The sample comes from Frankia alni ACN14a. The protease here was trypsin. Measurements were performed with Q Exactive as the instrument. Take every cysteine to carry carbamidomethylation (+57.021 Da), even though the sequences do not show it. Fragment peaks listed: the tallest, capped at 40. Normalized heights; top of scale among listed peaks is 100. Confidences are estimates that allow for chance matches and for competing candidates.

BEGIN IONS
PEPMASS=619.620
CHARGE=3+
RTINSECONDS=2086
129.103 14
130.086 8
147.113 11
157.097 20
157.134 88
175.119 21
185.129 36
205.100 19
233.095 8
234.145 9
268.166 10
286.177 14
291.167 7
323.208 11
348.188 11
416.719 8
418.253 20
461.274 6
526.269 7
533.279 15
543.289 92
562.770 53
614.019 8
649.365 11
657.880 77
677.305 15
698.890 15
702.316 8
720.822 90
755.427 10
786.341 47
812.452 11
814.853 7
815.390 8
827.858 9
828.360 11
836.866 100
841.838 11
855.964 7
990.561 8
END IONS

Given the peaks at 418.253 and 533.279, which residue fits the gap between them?
Delta = 115.026; match: aspartate (D) (residue mass 115.027).

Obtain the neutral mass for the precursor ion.
The expression (m/z − 1.00728) × 3 evaluates to 1855.838 Da.

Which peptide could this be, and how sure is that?
ALTMSNDYELADDSRR 0.99

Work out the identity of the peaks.
y1 175.119
y3 418.253
y4 533.279
y7++ 416.719
y9++ 562.770
y11++ 677.305
y12++ 720.822
y13++ 786.341
y14++ 836.866
b2 185.129
b3 286.177
y6-NH3 702.316
y14-H2O++ 827.858
y14-NH3++ 828.360
b3-H2O 268.166
a2 157.134
internal-TM-CO 205.100
internal-TM 233.095
Another precursor seems to contribute: RLSADPARPYAVVLGGSK [z=3] - y1 147.113, y2 234.145, y3 291.167, y4 348.188, y5 461.274, b5 543.289, y10 990.561